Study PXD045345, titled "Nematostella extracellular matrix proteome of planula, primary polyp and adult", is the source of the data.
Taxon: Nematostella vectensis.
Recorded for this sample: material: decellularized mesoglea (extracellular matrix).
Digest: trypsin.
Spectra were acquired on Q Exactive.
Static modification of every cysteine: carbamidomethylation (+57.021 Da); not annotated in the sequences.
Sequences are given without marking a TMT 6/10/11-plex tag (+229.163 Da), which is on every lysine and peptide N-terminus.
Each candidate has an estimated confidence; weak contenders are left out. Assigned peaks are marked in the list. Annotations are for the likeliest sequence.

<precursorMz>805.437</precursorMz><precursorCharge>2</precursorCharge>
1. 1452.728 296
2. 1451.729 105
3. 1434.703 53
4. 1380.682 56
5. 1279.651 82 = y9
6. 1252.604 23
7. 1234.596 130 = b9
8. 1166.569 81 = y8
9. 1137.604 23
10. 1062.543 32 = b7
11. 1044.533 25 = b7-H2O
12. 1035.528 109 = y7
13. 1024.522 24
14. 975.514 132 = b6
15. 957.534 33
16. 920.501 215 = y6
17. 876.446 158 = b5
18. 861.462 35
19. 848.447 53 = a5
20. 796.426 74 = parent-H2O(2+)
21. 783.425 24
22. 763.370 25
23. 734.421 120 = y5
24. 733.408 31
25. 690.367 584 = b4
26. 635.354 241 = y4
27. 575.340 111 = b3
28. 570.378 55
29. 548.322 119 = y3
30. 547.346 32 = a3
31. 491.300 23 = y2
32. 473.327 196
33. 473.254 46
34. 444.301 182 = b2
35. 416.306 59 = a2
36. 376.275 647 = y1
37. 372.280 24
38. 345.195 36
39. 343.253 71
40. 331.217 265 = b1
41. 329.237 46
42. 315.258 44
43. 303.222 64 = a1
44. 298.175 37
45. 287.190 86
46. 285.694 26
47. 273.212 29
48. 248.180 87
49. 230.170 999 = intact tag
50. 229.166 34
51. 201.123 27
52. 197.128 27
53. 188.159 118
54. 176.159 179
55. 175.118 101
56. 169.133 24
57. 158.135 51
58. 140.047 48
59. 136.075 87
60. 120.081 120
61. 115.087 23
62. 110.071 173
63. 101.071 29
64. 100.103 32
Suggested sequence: TLMDWVSGDK, probability 0.99
Monoisotopic mass: 1608.8587 Da; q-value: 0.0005; From protein: RING-type E3 ubiquitin transferase (NEMVEDRAFT_v1g168237, A7SA58); Location: 162-171